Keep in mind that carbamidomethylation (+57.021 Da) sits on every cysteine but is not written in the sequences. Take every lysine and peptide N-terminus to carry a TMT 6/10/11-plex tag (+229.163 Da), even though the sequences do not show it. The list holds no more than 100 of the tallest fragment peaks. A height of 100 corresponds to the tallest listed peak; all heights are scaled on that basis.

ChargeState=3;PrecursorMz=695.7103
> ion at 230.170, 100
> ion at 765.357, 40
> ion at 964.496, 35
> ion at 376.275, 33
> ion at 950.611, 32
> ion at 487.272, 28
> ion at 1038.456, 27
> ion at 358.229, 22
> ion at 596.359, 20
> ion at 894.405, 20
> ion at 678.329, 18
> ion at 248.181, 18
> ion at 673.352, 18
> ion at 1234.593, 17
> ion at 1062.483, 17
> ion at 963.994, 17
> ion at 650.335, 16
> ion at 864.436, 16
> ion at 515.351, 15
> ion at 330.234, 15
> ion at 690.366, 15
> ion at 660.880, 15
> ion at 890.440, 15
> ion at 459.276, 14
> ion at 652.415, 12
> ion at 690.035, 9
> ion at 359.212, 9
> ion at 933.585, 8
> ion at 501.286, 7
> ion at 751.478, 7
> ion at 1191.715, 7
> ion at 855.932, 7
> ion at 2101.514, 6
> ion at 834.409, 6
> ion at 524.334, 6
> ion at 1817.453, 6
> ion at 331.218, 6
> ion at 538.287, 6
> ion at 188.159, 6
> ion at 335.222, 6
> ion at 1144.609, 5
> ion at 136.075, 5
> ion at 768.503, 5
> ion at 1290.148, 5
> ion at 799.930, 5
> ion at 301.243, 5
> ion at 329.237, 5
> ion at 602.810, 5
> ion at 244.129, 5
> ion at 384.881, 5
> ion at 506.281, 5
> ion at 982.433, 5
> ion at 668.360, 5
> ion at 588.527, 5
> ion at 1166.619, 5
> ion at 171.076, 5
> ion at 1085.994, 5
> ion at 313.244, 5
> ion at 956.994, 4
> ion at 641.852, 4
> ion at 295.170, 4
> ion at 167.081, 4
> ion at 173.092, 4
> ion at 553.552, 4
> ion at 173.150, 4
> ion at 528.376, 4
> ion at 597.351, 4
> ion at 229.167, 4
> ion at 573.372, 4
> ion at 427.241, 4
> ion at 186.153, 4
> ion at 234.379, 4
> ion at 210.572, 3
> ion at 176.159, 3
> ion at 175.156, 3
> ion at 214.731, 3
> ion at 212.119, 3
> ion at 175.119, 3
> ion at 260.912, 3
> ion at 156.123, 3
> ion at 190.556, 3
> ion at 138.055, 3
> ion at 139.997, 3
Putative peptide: QEYDESGPS[Dehydrated]IVHRK
Chance of being right: 0.90
Elemental formula: C86[13C]8H147N23[15N]2O28; Error: +1.6 ppm; Intensity explained: 58%; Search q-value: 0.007; Observed mass: 2084.109 Da; Order not fixed by the main ion series: S6-G7, S9-I10, H12-R13
Peak assignments: Imm-Y (136.075), internal PS[Dehydrated] (167.081), intact tag (230.170), a1 (330.234), y3^2 (335.222), b1 (358.229), y1 (376.275), a2 (459.276), b2 (487.272), y2-NH3 (515.351), y7^2 (524.334), y9^2 (596.359), b3 (650.335), y3-NH3 (652.415), y10^2 (660.880), precursor-NH3^3 (690.035), precursor-NH3^3 iso1 (690.366), y4-NH3 (751.478), b4 (765.357), y4 (768.503), y12^2 (799.930), y13-NH3^2 (855.932), y13^2 (864.436), b5 (894.405), y6-NH3 (933.585), y6 (950.611), b7 (1038.456), y9 (1191.715)

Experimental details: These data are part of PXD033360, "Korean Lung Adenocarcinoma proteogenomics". In terms of species, the sample is from Homo sapiens. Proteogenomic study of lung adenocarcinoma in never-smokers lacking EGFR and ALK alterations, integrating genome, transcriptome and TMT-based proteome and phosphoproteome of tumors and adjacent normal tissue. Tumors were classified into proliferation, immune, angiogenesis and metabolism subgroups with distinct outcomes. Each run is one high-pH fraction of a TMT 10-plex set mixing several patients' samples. Experimental condition: material: lung tissue; clinical group: never-smoker lung adenocarcinoma without EGFR or ALK alteration; extract: tryptic peptides, high-pH reversed-phase fraction, global proteome; fraction: 19. The proteins were cleaved with trypsin. Tandem mass spectra were obtained on Q Exactive by means of HCD fragmentation.